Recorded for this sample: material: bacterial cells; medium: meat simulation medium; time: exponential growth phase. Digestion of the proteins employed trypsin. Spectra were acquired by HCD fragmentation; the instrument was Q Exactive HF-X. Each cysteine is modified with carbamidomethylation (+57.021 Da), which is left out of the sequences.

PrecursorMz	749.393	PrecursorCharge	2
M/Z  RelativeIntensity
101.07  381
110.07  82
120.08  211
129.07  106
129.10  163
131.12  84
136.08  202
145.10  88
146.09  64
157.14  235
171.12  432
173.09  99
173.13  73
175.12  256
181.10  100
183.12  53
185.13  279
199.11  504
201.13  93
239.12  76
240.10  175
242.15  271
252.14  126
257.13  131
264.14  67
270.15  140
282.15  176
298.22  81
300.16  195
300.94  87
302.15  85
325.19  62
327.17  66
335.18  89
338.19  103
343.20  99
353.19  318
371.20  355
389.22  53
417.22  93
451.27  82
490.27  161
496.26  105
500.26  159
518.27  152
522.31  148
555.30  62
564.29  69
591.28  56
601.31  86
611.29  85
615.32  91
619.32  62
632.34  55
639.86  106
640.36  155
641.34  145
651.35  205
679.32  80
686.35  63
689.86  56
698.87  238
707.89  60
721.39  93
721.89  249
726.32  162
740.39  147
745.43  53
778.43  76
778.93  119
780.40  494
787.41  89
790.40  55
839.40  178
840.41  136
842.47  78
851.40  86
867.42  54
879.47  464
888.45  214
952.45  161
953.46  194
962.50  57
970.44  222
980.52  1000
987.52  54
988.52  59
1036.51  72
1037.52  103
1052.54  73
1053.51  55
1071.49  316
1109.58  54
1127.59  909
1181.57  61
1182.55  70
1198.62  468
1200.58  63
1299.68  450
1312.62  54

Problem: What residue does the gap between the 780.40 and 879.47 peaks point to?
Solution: Spacing 99.07 -> valine (V), residue mass 99.07.

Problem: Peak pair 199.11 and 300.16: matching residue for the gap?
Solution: Measured gap 101.05 versus residue mass 101.05: a match to threonine (T).

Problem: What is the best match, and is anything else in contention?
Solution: {"TPTAFTVEEALYR": "very high"}

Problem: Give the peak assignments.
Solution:
y8: 980.52
y9: 1127.59
b2: 199.11
y6: 780.40
y10: 1198.62
y7: 879.47
y11: 1299.68
a2: 171.12
b4: 371.20
b4-H2O: 353.19
internal AL: 185.13
y1: 175.12
y12++: 698.87
internal AL-CO: 157.14
imm(F): 120.08
y5: 651.35
imm(Y): 136.08
b3: 300.16
b3-H2O: 282.15
a5: 490.27
b5-H2O: 500.26
b5: 518.27
y4: 522.31
precursor-H2O++: 740.39
internal PTA: 270.15
internal PTA-H2O: 252.14
y2: 338.19
b2-H2O: 181.10
a4: 343.20
internal TA: 173.09
internal PTAF: 417.22
internal TV: 201.13
internal TA-CO: 145.10
b6-H2O: 601.31
y3: 451.27
internal TV-CO: 173.13
b6: 619.32
y8-H2O: 962.50
y12-H2O++: 689.86
y9-H2O: 1109.58
internal TV-H2O: 183.12
Probably mixed in: IDKFLQPHEVAYLQQQVTTADEM[Oxidation]LR (4+, m/z 748.14): y4 564.29, y5 679.32, b6 745.43, y7 851.40, y8 952.45